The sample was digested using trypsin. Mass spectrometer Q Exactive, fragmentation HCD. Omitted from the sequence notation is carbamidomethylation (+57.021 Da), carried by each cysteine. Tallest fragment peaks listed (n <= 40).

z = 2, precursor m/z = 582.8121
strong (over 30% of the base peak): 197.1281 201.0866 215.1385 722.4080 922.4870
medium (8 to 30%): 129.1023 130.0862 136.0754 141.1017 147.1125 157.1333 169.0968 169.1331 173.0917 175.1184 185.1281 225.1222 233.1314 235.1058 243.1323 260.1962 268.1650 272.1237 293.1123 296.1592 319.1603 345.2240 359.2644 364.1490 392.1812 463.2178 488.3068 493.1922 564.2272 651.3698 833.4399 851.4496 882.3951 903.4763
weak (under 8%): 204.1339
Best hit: ELAEAYEVLK (confidence 0.99)
Theoretical neutral mass: 1163.6074 Da | Mass error: +1.9 ppm | Matched intensity: 78% | Cleavages seen: 8 of 9 | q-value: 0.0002 | Neutral mass: 1163.610 Da
What each peak is: 147.1125 y1, 260.1962 y2, 359.2644 y3, 488.3068 y4, 651.3698 y5, 722.4080 y6, 851.4496 y7, 922.4870 y8, 243.1323 b2, 129.1023 y1-H2O, 130.0862 y1-NH3, 833.4399 y7-H2O, 225.1222 b2-H2O, 296.1592 b3-H2O, 215.1385 a2, 157.1333 LA-CO internal, 173.0917 AE-CO internal, 185.1281 LA internal, 201.0866 AE internal, 235.1058 AY internal, 272.1237 AEA internal, 293.1123 YE internal, 364.1490 EAY internal, 392.1812 YEV internal, 463.2178 AYEV internal, 493.1922 EAYE internal, 136.0754 Y immonium